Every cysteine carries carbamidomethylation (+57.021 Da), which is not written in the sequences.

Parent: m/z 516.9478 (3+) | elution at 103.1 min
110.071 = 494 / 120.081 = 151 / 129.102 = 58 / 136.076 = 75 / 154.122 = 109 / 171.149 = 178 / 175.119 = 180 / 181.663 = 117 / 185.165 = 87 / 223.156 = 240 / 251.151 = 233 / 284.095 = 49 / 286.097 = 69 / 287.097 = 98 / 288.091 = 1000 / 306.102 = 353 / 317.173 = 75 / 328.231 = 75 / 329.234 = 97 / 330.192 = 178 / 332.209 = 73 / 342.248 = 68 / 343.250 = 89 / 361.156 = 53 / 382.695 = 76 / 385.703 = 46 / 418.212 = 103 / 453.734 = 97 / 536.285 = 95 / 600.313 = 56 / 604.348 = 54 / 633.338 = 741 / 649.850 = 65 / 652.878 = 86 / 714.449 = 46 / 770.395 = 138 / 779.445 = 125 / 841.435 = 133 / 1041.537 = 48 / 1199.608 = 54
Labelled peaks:
110.071: imm. H
120.081: imm. F
175.119: y1
223.156: a2
251.151: b2
317.173: y5++
332.209: b3-H2O
385.703: y6++
536.285: y4
600.313: y11++
633.338: y5
649.850: y12++
770.395: y6
779.445: b8
841.435: y7
1041.537: y9
1199.608: y11
Plausible peptides: {"HLVGTSLAHPFVDR": "99%"}
Chemical formula: C70H109N21O19 | Error: +0.5 ppm | Share of listed intensity explained: 48% | Bonds covered: 8 of 13 | Species: Mycobacterium tuberculosis

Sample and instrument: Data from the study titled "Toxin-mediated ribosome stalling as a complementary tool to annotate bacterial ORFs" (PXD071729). The sample was sourced from Mycobacterium tuberculosis H37Rv. The protein sample was treated with trypsin for digestion. Measured on Orbitrap Eclipse.